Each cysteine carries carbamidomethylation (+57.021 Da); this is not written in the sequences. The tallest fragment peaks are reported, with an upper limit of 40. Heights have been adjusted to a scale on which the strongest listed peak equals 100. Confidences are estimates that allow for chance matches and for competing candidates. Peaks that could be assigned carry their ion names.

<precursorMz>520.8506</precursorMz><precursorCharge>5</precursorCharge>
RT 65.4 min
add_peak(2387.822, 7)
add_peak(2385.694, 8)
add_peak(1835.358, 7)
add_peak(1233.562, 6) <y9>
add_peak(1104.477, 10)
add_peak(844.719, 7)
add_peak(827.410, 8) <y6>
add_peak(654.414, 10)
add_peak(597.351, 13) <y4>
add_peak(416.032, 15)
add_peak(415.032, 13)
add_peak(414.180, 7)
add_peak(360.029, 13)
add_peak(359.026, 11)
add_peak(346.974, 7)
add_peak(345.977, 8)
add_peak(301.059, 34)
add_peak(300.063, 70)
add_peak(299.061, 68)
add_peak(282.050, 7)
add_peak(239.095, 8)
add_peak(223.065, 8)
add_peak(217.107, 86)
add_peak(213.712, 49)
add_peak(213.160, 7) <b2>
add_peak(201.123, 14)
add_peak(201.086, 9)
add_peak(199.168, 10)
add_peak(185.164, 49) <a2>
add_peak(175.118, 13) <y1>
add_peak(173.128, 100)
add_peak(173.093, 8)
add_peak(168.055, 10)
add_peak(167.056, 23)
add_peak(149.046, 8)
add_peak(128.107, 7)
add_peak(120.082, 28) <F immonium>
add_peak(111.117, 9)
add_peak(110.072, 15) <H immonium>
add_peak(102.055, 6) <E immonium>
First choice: IVSIEAFEHFGHENYDDFFKR
Estimated confidence: 0.90
PTMs: none | Molecular formula: C121H166N30O35 | Share of listed intensity explained: 18% | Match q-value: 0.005

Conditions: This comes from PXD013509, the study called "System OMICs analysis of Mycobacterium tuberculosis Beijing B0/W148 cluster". The material is from Mycobacterium tuberculosis. Experimental condition: material: cells; medium: Middlebrook 7H9 with OADC; extract: whole-cell lysate, in-gel trypsin digest. The peptides result from digestion with trypsin. The mass spectrometer used for acquisition was Q Exactive.